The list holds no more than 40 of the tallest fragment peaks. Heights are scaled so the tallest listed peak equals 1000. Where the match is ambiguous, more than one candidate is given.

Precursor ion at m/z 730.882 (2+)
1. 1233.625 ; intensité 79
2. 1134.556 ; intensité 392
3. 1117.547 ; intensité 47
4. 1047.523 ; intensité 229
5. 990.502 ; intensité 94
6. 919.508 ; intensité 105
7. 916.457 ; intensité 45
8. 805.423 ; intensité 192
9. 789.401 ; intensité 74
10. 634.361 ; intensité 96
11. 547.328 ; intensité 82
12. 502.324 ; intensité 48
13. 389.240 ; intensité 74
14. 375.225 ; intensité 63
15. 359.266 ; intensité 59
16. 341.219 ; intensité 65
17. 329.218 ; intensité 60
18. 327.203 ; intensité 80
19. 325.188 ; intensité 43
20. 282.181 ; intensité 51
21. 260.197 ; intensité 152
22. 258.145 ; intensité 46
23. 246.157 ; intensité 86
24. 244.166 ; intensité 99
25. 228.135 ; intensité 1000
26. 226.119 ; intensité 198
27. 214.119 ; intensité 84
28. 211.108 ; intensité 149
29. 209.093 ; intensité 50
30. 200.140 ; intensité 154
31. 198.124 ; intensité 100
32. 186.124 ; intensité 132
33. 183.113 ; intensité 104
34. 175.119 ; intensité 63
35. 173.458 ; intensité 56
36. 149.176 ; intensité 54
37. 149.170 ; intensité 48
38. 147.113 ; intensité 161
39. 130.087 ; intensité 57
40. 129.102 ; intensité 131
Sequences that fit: {"INVSGGQGNSGMVLK": "confident"}
PTMs: none
Share of listed intensity explained: 69%
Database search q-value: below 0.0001
Source protein: Autotransporter domain-containing protein (HMPREF0397_1624, D5REI9)
Protein positions: 536-550
Organism: Fusobacterium nucleatum
Stretches of unproven order: I1-N2, G6-Q7, G8-N9, G11-M12
Peaks accounted for: 129.102: y1-18, 130.087: y1-17, 147.113: y1, 186.124: internal-NV-28, 200.140: a2, 211.108: b2-17, 214.119: internal-NV, 228.135: b2, 260.197: y2, 327.203: b3, 359.266: y3, 547.328: y5, 634.361: y6, 805.423: y8, 916.457: y9-17, 990.502: y10, 1047.523: y11, 1134.556: y12, 1233.625: y13

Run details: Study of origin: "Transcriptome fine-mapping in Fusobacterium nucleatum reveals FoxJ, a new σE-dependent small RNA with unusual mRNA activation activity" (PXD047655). The biological source of the sample is Fusobacterium nucleatum subsp. nucleatum ATCC 23726. The sample: strain: ATCC 23726; material: cells; genome: NZ_CP028109.1. Cleaved with trypsin. Fragment spectra were generated by HCD and measured on Orbitrap Fusion.